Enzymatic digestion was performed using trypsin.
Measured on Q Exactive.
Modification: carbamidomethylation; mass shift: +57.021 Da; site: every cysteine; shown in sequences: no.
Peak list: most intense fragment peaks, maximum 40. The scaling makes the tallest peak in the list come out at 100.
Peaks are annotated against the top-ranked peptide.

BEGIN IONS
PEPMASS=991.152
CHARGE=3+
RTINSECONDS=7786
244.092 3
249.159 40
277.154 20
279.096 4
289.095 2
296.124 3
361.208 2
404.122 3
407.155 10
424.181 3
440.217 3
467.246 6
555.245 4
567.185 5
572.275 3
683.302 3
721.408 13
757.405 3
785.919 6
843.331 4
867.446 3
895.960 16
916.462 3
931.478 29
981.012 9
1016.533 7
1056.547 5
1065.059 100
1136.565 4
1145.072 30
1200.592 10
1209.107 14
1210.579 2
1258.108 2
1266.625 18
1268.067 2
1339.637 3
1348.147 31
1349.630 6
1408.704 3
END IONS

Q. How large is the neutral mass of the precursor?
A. Result 2970.434 Da; calc: (m/z − 1.00728) × 3.

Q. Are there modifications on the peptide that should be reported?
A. Nope.

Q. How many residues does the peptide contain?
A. Residues: 25.

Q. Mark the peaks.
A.
- y5+, 721.408
- y5++, 361.208
- y7++ +PD, 467.246
- y12++, 757.405
- y13++ +G, 785.919
- y14++ +Y, 867.446
- y15++ +G, 895.960
- y16++ +A, 931.478
- y17++ +V, 981.012
- y18++ +A, 1016.533
- y19++ +P, 1065.059
- y20++ +C, 1145.072
- y21++ +Q, 1209.107
- y22++ +D, 1266.625
- y23++ +Y, 1348.147
- b2+ +YI, 277.154
- b3+ +Y, 440.217
- b4+ +D, 555.245
- b5+ +Q, 683.302
- b6+ +C, 843.331
- y7-NH3+, 916.462
- y19-NH3++, 1056.547
- y20-NH3++, 1136.565
- y21-NH3++, 1200.592
- y22-NH3++, 1258.108
- y23-NH3++, 1339.637
- a2+, 249.159
- int. DQ, 244.092
- int. YD, 279.096
- int. QC, 289.095
- int. DQC, 404.122
- int. YDQ, 407.155
- int. YDQC, 567.185

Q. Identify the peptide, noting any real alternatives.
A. YIYDQCPAVAGYGPIEQLPDYNRIR - 99%

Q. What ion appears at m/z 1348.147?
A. m/z 1348.147, ion y23++, the last 23 residues (YDQCPAVAGYGPIEQLPDYNRIR), charge 2+.

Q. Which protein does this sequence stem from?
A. Cytochrome b-c1 complex subunit 1, mitochondrial (UQCRC1, P31930, Homo sapiens), residues 448 to 472.

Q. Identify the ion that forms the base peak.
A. m/z 1065.059 is due to y19++, that is, the last 19 residues (PAVAGYGPIEQLPDYNRIR), charge 2+.